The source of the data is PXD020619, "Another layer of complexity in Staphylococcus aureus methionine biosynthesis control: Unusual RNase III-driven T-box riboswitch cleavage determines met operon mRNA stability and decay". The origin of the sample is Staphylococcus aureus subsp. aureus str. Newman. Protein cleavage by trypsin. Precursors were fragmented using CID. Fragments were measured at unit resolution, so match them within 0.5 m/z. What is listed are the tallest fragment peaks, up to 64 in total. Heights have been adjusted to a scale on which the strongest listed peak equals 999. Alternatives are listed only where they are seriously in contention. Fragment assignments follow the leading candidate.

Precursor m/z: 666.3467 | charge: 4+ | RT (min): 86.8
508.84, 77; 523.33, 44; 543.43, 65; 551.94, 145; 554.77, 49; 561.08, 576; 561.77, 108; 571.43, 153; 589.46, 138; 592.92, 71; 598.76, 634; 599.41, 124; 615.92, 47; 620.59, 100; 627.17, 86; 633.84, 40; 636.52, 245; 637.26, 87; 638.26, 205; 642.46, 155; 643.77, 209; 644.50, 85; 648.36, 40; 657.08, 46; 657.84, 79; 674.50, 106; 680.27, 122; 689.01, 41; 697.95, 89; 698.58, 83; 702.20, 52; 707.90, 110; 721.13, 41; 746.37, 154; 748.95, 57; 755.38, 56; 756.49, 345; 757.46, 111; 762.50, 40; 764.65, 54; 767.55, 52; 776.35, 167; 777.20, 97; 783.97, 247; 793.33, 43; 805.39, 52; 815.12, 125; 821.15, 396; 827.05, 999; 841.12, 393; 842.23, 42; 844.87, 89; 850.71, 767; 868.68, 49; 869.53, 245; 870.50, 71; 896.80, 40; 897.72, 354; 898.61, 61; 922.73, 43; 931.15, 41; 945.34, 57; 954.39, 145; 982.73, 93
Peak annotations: y5 at 571.43, y6 at 642.46, y7 at 756.49, y8 at 869.53, y9 at 982.73, y12^2+ at 689.01, y14^2+ at 815.12, y20^3+ at 783.97, y21^3+ at 827.05, y22^3+ at 850.71, b11^2+ at 643.77, b13^2+ at 776.35, b14^2+ at 841.12, b14^3+ at 561.08, b15^2+ at 897.72, b15^3+ at 598.76, b16^2+ at 954.39, b12^2+ or y18^3+ at 707.90, y13^2+ or y19^3+ at 746.37, y7 13C at 757.46, y8 13C at 870.50
Rank 1: IAELDK(+8.01)QIDHDQHELLNASELSK(+8.01) (99%)
Modifications: a heavy SILAC label on K6 and a heavy SILAC label on K23 | Formula: C101[13C]12H184N28[15N]4O41 | Calculated mass: 2661.3581 Da | Matched intensity: 63% | Bond coverage: 11 of 22 | Stretches of unproven order: L4-D9, H10-D11, Q12-H13, S19-K23